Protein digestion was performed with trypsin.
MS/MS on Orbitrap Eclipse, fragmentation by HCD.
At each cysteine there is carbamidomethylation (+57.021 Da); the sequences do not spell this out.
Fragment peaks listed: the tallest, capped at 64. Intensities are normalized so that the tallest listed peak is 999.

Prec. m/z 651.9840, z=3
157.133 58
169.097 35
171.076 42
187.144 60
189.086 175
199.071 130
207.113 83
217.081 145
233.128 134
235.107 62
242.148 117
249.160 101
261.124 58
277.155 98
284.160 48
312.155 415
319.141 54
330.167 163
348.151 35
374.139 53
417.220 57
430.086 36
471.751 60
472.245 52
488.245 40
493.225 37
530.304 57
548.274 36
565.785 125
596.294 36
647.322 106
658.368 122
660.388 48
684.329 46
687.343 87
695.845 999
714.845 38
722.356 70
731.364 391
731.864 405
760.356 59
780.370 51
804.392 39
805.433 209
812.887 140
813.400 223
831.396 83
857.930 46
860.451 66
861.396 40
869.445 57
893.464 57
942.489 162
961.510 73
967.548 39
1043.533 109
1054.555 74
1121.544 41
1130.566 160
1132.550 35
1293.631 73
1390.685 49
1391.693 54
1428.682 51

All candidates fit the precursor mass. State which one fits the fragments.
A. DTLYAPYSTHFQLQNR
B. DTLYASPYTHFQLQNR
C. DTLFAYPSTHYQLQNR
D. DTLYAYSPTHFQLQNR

The answer is A, DTLYAPYSTHFQLQNR. Matched b and y fragment ions: 19 for A, 15 for B, 8 for C and 15 for D.

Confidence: very strong
Ions assigned: 417.220: y3+ | 530.304: y4+ | 658.368: y5+ | 805.433: y6+ | 942.489: y7+ | 471.751: y7++ | 1043.533: y8+ | 1130.566: y9+ | 565.785: y9++ | 1293.631: y10+ | 647.322: y10++ | 1390.685: y11+ | 695.845: y11++ | 731.364: y12++ | 812.887: y13++ | 869.445: y14++ | 217.081: b2+ | 330.167: b3+ | 493.225: b4+ | 687.343: y11-NH3++ | 722.356: y12-H2O++ | 804.392: y13-NH3++ | 860.451: y14-H2O++ | 199.071: b2-H2O+ | 312.155: b3-H2O+ | 760.356: b13-H2O++ | 189.086: a2+ | 169.097: internal AP | 207.113: internal YA-CO | 233.128: internal PY-CO | 235.107: internal YA | 242.148: internal QL | 249.160: internal LY-CO | 261.124: internal PY | 277.155: internal LY | 731.864: y12++ isotope | 1391.693: y11+ isotope